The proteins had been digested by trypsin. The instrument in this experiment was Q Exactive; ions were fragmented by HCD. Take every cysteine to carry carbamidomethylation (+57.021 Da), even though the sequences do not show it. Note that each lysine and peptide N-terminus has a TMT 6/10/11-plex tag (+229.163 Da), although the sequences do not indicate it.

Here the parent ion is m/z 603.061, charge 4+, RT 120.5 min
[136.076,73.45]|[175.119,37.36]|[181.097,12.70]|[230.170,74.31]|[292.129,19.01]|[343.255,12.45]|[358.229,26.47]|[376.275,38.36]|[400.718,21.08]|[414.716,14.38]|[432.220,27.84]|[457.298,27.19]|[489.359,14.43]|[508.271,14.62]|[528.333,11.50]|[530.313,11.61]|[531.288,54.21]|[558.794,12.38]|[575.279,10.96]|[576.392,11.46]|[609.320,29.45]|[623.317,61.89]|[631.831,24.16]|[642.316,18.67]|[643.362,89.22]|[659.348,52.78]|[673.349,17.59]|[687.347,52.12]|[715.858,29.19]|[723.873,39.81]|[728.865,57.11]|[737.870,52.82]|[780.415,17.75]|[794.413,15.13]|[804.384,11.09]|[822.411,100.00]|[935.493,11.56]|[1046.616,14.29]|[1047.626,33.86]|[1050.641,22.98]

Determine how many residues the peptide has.
The peptide is 19 residues long.

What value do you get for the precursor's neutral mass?
The m/z less the proton mass (1.00728), all multiplied by 4, is 2408.215 Da.

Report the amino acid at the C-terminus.
Arginine, written R.

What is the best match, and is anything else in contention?
1. GAVADTRDTEQTLYQVQER [high, 99%]

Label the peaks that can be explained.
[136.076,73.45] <imm Y>|[175.119,37.36] <y1>|[181.097,12.70] <unassigned>|[230.170,74.31] <intact tag>|[292.129,19.01] <internal-YQ>|[343.255,12.45] <unassigned>|[358.229,26.47] <b2>|[376.275,38.36] <unassigned>|[400.718,21.08] <unassigned>|[414.716,14.38] <unassigned>|[432.220,27.84] <y3>|[457.298,27.19] <b3>|[489.359,14.43] <unassigned>|[508.271,14.62] <b8²⁺>|[528.333,11.50] <b4>|[530.313,11.61] <unassigned>|[531.288,54.21] <y4>|[558.794,12.38] <b9²⁺>|[575.279,10.96] <unassigned>|[576.392,11.46] <unassigned>|[609.320,29.45] <unassigned>|[623.317,61.89] <b10²⁺>|[631.831,24.16] <unassigned>|[642.316,18.67] <y5-NH3>|[643.362,89.22] <b5>|[659.348,52.78] <y5>|[673.349,17.59] <unassigned>|[687.347,52.12] <b11²⁺>|[715.858,29.19] <unassigned>|[723.873,39.81] <unassigned>|[728.865,57.11] <b12-H2O²⁺>|[737.870,52.82] <b12²⁺>|[780.415,17.75] <unassigned>|[794.413,15.13] <b13²⁺>|[804.384,11.09] <unassigned>|[822.411,100.00] <y6>|[935.493,11.56] <y7>|[1046.616,14.29] <unassigned>|[1047.626,33.86] <unassigned>|[1050.641,22.98] <unassigned>

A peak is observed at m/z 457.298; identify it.
m/z 457.298: b3, the first 3 residues (GAV), charge 1+.

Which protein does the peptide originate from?
Laminin subunit beta-2 (LAMB2, P55268), residues 1627 to 1645.

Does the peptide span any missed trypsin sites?
1 (after R7).